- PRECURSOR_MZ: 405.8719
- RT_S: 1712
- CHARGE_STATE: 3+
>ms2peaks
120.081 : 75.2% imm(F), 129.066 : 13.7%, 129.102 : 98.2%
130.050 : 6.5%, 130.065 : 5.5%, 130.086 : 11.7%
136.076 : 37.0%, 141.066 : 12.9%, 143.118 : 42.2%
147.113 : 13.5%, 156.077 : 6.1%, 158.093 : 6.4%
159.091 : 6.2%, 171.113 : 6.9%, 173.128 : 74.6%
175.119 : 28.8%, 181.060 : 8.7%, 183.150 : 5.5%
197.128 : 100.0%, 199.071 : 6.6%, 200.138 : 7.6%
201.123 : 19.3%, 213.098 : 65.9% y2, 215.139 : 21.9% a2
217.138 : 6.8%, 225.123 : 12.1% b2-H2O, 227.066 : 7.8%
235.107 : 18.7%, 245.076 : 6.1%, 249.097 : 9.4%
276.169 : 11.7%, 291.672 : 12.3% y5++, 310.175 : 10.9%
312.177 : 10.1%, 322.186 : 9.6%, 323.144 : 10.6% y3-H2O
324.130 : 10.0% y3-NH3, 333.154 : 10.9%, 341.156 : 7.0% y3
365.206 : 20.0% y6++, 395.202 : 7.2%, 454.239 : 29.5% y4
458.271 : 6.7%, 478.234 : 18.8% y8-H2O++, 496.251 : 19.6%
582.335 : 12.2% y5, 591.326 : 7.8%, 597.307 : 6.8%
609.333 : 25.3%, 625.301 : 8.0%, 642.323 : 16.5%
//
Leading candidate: ELEDFKLQHG, 99%
Formula: C54H82N14O18
Precursor mass error: +0.6 ppm
Share of listed intensity explained: 29%
Backbone bonds with an ion: 5 of 9
Measured neutral mass: 1214.594 Da
Order not shown by the fragments: E1-D4, H9-G10

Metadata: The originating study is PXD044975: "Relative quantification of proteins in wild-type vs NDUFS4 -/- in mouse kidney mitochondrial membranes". The sample analysed here came from Mus musculus. Digest: trypsin. Spectra were recorded on Q Exactive HF using HCD fragmentation.